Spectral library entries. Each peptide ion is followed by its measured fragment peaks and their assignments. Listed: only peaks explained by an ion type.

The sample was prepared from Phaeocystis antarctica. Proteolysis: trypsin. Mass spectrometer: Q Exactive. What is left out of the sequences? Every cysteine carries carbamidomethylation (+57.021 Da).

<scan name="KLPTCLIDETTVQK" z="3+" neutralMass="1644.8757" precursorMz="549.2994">
<mz>129.102 130.086 147.113 258.145 275.171 374.239 576.335 595.297 600.315 685.407 705.381 713.404 803.365 820.408</mz>
<intensity>999 238 523 209 196 158 195 446 276 167 204 290 174 629</intensity>
<label>"y1-H2O+" "y1-NH3+" "y1+" "y2-NH3+" "y2+" "y3+" "y5+" "y10-NH3++" "b5+" "a6+" "y6+" "b6+" "y7-NH3+" "y7+"</label>
</scan>
Assignment confidence: 99%

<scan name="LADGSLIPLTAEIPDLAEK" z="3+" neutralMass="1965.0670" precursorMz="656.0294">
<mz>147.112 157.132 185.127 244.092 258.143 296.159 300.155 302.132 314.168 326.169 426.195 460.273 512.268 526.246 557.289 672.352 785.436 1086.568</mz>
<intensity>246 251 254 70 122 68 66 87 75 249 101 136 302 108 88 999 118 111</intensity>
<label>"y1+" "a2+" "b2+" "int. ADG" "y2-H2O+" "int. AEI-H2O" "b3+" "int. TAE" "int. AEI" "int. IPD" "b5-H2O+" "y4+" "int. PLTAE" "int. PDLAE" "b6+" "y6+" "y7+" "y10+"</label>
</scan>
Assignment confidence: 99%

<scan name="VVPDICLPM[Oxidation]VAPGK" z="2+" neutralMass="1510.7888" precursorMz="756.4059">
<mz>129.102 130.086 147.113 171.149 187.108 199.144 204.134 226.118 301.186 326.170 344.162 372.223 415.199 486.200 599.282 651.382 657.328 715.382 988.486</mz>
<intensity>886 335 853 504 132 115 252 139 999 479 240 309 312 300 232 326 141 593 386</intensity>
<label>"y1-H2O+" "y1-NH3+" "y1+" "a2+" "y2-NH3+" "b2+" "y2+" "int. APG" "y3+" "int. PDI" "int. PM[Oxidation]V" "y4+" "int. PM[Oxidation]VA" "int. PDIC" "int. PDICL" "y7-CH4SO+" "y12++" "y7+" "y9+"</label>
</scan>
Assignment confidence: 90%